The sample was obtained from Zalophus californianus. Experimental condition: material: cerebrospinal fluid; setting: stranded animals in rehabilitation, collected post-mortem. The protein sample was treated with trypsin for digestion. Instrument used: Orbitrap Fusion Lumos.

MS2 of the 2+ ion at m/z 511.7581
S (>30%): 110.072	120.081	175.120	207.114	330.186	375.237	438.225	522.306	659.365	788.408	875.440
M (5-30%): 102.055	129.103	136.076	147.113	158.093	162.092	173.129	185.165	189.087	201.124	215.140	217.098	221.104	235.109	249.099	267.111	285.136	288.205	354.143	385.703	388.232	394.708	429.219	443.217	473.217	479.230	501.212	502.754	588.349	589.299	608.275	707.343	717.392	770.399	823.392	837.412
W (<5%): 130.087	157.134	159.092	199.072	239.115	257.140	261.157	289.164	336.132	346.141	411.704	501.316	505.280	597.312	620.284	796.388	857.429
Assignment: FSEHFSIR, probability 99%
Modifications: none | Chemical formula: C47H67N13O13 | Calculated monoisotopic mass: 1021.4981 Da | Matched intensity: 79% | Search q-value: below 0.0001 | Organism: Zalophus californianus | Stretches of unproven order: none
Marked peaks:
m/z 175.120: y1
m/z 288.205: y2
m/z 375.237: y3
m/z 522.306: y4
m/z 659.365: y5
m/z 330.186: y5^2+
m/z 788.408: y6
m/z 394.708: y6^2+
m/z 875.440: y7
m/z 438.225: y7^2+
m/z 235.109: b2
m/z 501.212: b4
m/z 158.093: y1-17
m/z 505.280: y4-17
m/z 770.399: y6-18
m/z 385.703: y6-18^2+
m/z 857.429: y7-18
m/z 429.219: y7-18^2+
m/z 217.098: b2-18
m/z 346.141: b3-18
m/z 207.114: a2
m/z 473.217: a4
m/z 502.754: prec-18^2+
m/z 173.129: int(SI-28)
m/z 201.124: int(SI)
m/z 239.115: int(EH-28)
m/z 249.099: int(EH-18)
m/z 257.140: int(HF-28)
m/z 267.111: int(EH)
m/z 285.136: int(HF)
m/z 336.132: int(SEH-18)
m/z 354.143: int(SEH)
m/z 102.055: immonium E
m/z 110.072: immonium H
m/z 120.081: immonium F
Probable second peptide in the scan: EWVESMGGK/2 at m/z 511.74, with y1 147.113, y3 261.157, y5 479.230, y6 608.275, y7 707.343